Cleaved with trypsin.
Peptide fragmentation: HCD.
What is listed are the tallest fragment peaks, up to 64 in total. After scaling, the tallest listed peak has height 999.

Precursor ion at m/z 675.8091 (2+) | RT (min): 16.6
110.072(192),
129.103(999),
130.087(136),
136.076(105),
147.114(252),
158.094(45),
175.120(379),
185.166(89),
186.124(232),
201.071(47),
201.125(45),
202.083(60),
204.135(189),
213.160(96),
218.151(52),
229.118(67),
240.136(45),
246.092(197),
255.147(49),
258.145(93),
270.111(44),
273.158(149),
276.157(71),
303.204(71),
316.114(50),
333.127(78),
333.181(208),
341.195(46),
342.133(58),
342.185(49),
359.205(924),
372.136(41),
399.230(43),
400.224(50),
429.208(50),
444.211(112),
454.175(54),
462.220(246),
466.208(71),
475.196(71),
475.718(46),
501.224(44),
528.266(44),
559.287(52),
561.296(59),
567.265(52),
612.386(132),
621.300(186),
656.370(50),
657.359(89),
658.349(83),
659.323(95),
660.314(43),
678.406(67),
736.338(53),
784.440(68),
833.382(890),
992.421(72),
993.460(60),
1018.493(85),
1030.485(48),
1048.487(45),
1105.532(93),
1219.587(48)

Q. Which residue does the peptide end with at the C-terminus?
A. R (arginine).

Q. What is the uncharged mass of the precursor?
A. 1349.604 Da, from (m/z − 1.00728) × 2.

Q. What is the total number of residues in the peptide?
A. Peptide length = 12 residues.

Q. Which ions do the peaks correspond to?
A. 175.12 -> y1 +R, 359.21 -> y3 +PS, 621.30 -> y5 +FD, 736.34 -> y6 +D, 833.38 -> y7 +P, 1018.49 -> y9 +GK, 1105.53 -> y10 +S, 1219.59 -> y11 +N, 246.09 -> b2 +MN, 333.13 -> b3 +S, 992.42 -> b9, 158.09 -> y1-NH3, 341.20 -> y3-H2O, 372.14 -> b4-H2O, 255.15 -> internal-SGK-H2O, 273.16 -> internal-SGK

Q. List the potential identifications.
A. MNSGKPDFDPSR
Estimated probability: 99%